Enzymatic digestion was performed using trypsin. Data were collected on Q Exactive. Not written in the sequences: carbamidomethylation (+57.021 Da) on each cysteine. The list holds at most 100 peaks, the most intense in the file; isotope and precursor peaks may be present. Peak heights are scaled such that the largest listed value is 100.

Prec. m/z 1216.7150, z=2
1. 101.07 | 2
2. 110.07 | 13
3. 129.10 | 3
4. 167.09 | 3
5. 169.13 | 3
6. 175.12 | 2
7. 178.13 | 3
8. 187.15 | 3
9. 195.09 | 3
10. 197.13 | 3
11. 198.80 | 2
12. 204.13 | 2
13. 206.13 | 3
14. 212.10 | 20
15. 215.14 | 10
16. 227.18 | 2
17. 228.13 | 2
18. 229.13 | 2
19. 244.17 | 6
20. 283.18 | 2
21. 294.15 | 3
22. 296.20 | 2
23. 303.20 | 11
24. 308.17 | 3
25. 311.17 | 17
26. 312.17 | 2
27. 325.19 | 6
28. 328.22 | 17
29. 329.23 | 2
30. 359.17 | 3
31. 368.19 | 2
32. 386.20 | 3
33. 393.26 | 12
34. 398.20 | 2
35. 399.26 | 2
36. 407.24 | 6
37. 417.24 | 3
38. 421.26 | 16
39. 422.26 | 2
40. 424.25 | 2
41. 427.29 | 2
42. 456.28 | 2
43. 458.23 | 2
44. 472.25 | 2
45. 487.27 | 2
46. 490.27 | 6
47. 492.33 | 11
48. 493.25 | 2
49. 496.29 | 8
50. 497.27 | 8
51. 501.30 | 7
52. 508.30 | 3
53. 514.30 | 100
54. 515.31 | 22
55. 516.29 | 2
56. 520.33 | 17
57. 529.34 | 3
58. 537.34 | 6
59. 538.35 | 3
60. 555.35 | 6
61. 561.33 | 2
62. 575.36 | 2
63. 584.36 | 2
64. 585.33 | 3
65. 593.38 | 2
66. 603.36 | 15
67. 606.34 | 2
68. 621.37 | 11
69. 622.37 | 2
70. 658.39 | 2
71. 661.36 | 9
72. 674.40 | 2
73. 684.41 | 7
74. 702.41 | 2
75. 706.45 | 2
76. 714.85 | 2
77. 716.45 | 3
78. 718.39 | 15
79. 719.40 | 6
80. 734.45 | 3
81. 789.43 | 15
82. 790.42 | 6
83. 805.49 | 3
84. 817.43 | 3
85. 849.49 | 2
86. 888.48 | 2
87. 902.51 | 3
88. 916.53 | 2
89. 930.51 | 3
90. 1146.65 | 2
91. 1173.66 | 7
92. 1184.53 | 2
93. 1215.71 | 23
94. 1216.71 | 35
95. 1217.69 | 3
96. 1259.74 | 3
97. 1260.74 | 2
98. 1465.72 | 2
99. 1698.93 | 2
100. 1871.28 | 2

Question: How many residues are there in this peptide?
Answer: Peptide length = 23 residues.

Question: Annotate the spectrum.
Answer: y2 = 244.17; y5 = 584.36; y7 = 849.49; y10 = 1173.66; y16 = 1698.93; b2 = 227.18; b4 = 421.26; b5 = 520.33; b6 = 621.37; b7 = 734.45; b8 = 805.49; b12 = 1146.65; b13 = 1259.74; y1-H2O = 129.10; b6-H2O = 603.36; b7-H2O = 716.45; b9-NH3 = 916.53; a4 = 393.26; a6 = 593.38; p 2+ = 1216.71; internal-GHV = 294.15; internal-LGH = 308.17; internal-LGHV = 407.24; internal-VLPN = 424.25; internal-NIHQ = 493.25; imm(Q) = 101.07; imm(H) = 110.07; b6 M+1 = 622.37; b13 M+1 = 1260.74

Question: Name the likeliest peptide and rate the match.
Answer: LLGHVTIAQGGVLPNIHQNLLPK
Match confidence: 99%
Competing matches: none

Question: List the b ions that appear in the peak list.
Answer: b2, b4, b5, b6, b7, b8, b12 and b13.

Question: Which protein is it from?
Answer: Histone H2A (hh2a, Q8X132), residues 99 to 121.

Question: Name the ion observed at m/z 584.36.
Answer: m/z 584.36 is due to y5, that is, the last 5 residues (NLLPK), charge 1+.